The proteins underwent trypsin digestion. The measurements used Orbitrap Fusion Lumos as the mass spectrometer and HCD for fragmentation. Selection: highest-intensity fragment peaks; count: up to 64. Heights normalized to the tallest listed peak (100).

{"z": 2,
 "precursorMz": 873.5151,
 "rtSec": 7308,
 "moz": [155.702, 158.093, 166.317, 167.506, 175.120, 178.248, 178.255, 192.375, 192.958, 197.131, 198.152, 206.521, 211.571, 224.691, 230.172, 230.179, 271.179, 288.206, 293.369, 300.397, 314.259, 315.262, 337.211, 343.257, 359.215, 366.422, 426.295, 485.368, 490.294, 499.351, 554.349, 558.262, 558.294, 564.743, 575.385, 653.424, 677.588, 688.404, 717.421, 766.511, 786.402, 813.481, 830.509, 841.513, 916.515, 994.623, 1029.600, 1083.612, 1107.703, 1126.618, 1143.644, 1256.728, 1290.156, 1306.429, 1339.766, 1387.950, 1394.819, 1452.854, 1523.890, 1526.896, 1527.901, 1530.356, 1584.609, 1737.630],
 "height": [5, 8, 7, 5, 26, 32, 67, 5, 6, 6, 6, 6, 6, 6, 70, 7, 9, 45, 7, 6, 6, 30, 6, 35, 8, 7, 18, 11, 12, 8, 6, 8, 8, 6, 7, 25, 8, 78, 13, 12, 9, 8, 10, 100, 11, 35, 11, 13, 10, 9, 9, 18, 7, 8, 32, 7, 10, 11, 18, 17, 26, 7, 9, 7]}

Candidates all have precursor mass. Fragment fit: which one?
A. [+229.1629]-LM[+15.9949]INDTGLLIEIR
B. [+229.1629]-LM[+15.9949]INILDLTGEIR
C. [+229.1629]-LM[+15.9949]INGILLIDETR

Answer: B, [+229.1629]-LM[+15.9949]INILDLTGEIR. The number of matched b and y ions is 8 for A, 11 for B and 7 for C.

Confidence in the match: high
Fragment assignments: y1-NH3 (158.093); y1 (175.120); tag ion (230.172); y2-NH3 (271.179); y2 (288.206); a1 (315.262); b1 (343.257); b2-CH4SO (426.295); b2 (490.294); y5-NH3 (558.294); a3 (575.385); b4-CH4SO (653.424); y6 (688.404); b4 (717.421); b5-CH4SO (766.511); y7-NH3 (786.402); b5-NH3 (813.481); b5 (830.509); precursor-CH4SO 2+ (841.513); y8 (916.515); b7-CH4SO (994.623); y9 (1029.600); b8-CH4SO (1107.703); y10-NH3 (1126.618); y10 (1143.644); y11 (1256.728); y12-CH4SO (1339.766); b11-CH4SO (1394.819)